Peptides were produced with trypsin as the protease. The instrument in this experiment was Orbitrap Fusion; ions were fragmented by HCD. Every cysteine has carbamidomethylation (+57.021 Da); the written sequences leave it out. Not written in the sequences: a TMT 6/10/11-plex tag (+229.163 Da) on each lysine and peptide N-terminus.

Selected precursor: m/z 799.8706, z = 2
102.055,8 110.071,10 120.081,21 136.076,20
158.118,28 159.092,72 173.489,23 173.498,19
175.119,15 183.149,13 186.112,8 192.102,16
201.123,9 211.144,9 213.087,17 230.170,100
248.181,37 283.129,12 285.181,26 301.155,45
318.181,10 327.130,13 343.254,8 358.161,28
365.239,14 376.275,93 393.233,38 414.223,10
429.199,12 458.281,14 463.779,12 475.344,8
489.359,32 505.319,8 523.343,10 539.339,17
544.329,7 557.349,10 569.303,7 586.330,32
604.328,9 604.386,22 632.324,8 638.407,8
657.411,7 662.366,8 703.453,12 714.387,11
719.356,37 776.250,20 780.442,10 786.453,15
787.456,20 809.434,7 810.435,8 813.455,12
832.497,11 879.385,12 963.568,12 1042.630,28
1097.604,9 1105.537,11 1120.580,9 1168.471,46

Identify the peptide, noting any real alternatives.
1. YPGGDCSSDIWL (0.99)

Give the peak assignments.
230.17 (tag ion), 159.09 (imm(W)), 1168.47 (b9), 393.23 (b1), 719.36 (b5), 136.08 (imm(Y)), 365.24 (a1), 327.13 (internal PGGD), 879.39 (b6), 318.18 (y2), 604.33 (b4)